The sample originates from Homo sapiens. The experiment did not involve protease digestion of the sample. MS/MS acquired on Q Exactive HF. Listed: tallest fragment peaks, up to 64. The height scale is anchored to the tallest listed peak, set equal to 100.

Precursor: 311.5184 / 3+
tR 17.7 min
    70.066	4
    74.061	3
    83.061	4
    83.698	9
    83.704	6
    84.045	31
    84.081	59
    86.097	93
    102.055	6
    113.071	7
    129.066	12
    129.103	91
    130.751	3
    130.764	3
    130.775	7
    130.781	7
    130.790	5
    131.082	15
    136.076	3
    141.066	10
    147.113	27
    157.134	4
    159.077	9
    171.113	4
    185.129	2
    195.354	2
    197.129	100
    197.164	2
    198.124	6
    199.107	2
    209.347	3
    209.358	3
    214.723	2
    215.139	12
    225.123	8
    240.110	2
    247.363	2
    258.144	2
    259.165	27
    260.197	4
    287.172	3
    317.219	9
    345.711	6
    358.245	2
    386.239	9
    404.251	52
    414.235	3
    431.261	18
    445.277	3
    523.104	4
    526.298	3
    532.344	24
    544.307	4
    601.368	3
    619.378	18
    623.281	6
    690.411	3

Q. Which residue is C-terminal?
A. K (lysine).

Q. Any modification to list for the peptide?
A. None to report.

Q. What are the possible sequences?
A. ELASKSGLK
Est. probability: 0.99

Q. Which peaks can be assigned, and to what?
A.
- y1++, 74.061
- imm E-H2O, 84.045
- imm K-NH3, 84.081
- imm L/I, 86.097
- a1+, 102.055
- y1-H2O+, 129.103
- y1+, 147.113
- a2+, 215.139
- b2-H2O+, 225.123
- int(SGL), 258.144
- y2+, 260.197
- int(ASK), 287.172
- y3+, 317.219
- y7++, 345.711
- y4-H2O+, 386.239
- y4+, 404.251
- y5+, 532.344
- y6-H2O+, 601.368
- y6+, 619.378
- y7+, 690.411

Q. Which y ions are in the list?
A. y1, y2, y3, y4, y5, y6 and y7.

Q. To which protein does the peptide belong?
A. Adenylate kinase isoenzyme 6 (AK6, Q9Y3D8), residues 22 to 30.